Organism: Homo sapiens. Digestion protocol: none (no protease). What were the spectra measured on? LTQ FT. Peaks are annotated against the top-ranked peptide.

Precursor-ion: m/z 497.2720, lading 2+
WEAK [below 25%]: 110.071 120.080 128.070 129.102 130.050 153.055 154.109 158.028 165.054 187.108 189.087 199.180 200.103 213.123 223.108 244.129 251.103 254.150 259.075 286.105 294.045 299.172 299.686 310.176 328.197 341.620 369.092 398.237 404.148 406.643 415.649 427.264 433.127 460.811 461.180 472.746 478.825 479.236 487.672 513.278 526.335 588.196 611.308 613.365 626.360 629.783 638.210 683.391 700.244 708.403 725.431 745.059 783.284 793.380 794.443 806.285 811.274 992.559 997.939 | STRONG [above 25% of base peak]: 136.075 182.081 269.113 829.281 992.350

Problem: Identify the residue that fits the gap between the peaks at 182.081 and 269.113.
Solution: Between the peaks lies a gap of 87.032, matching serine (S), for which the residue mass is 87.032.

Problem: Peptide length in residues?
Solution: 9 residues in total.

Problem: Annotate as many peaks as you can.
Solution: {"y(2)": 269.113, "imm Y": 136.075, "y(1)": 182.081, "y(7)": 794.443, "b(7)": 725.431, "b(6)": 626.360, "b(2)": 200.103, "b(7)-NH3": 708.403, "internal KNAL": 427.264, "b(5)": 513.278, "y(2)-H2O": 251.103, "b(3)": 328.197, "internal NAL": 299.172, "internal NALV": 398.237}

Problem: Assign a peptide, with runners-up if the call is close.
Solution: {"AQKNALVSY": "99%"}

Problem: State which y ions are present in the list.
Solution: y1, y2 and y7.

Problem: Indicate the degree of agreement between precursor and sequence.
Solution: Theory gives m/z 497.2718; the error is then +0.4 ppm.